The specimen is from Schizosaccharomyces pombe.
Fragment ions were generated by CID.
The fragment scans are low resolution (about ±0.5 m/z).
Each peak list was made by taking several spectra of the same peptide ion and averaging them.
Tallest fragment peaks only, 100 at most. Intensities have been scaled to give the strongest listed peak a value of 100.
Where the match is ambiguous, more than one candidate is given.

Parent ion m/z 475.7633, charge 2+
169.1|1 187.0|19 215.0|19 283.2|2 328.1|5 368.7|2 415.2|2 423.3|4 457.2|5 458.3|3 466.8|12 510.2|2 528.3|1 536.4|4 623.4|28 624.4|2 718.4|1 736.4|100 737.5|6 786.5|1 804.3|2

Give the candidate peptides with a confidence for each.
1. DVLSLFEK 99%

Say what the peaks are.
* 187.0 = a2
* 215.0 = b2
* 328.1 = b3
* 368.7 = y6++
* 415.2 = b4
* 423.3 = y3
* 466.8 = precursor-H2O++
* 528.3 = b5
* 536.4 = y4
* 623.4 = y5
* 624.4 = y5 isotope
* 718.4 = y6-H2O
* 736.4 = y6
* 737.5 = y6 isotope
* 804.3 = b7

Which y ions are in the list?
y3, y4, y5 and y6.